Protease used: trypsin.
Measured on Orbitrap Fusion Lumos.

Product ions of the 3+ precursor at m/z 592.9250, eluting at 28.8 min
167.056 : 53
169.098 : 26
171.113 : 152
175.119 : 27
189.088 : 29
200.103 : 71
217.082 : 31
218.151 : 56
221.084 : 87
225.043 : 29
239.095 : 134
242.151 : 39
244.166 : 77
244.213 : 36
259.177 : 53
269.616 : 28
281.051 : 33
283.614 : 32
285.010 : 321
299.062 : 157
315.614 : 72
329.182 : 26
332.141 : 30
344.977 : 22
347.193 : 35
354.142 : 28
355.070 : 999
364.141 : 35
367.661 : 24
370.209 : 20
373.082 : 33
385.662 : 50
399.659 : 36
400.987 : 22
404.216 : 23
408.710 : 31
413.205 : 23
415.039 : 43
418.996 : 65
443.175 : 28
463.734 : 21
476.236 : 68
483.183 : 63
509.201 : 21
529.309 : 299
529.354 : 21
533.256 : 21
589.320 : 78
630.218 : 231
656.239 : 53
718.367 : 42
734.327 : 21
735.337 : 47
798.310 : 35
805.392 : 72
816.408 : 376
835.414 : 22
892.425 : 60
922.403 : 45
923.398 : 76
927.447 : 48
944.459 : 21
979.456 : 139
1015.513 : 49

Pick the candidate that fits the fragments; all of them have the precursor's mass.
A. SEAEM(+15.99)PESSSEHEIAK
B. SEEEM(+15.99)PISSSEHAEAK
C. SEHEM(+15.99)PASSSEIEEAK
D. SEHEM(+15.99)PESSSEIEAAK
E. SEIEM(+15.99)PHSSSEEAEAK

It is C, SEHEM(+15.99)PASSSEIEEAK.

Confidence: 0.99
Interpreted peaks: 218.151 -> y2 +AK; 347.193 -> y3 +E; 476.236 -> y4 +E; 589.320 -> y5 +I; 718.367 -> y6 +E; 805.392 -> y7 +S; 892.425 -> y8 +S; 979.456 -> y9 +S; 217.082 -> b2 +SE; 354.142 -> b3 +H; 483.183 -> b4 +E; 630.218 -> b5 +M(+15.99); 315.614 -> b5^2+; 364.141 -> b6^2+ +P; 798.310 -> b7 +A; 399.659 -> b7^2+; 443.175 -> b8^2+ +S; 329.182 -> y3-18; 189.088 -> a2
Likely also present: VAAQPSVEAADK, charge 2, m/z 593.31; its peaks: 171.113 -> b2; 242.151 -> b3; 370.209 -> b4; 404.216 -> y4; 533.256 -> y5; 816.408 -> y8; 1015.513 -> y10